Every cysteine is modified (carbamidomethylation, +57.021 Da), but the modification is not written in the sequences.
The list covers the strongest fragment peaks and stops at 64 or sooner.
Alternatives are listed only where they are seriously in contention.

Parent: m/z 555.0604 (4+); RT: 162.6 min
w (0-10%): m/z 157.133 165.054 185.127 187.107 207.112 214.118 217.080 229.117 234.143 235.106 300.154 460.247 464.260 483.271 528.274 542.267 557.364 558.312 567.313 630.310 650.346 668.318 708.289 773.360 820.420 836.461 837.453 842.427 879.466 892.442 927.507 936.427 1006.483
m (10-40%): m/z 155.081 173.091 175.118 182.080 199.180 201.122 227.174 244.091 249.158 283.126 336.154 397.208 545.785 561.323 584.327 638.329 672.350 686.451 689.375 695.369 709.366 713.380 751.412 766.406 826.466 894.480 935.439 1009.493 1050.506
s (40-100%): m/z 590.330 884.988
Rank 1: TAYIPGIGHNLQEHSVVLIR
Probability: 0.45
Runners-up: TAYIPGIGHNLQEHSVVLLR, 0.45
Explained peaks, taking the likeliest candidate: [(175.118, "y1"), (686.451, "y6"), (751.412, "y13(2+)"), (836.461, "y15(2+)"), (884.988, "y16(2+)"), (590.330, "y16(3+)"), (173.091, "b2"), (336.154, "b3"), (155.081, "b2-H2O"), (528.274, "b5-H2O")]

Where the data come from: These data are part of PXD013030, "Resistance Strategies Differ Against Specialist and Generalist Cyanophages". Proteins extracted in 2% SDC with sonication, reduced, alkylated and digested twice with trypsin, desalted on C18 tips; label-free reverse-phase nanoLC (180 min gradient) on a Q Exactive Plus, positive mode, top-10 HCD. Recorded for this sample: organism: Synechococcus; treatment: cyanophage infection. Protease: trypsin. Fragmentation was carried out by HCD.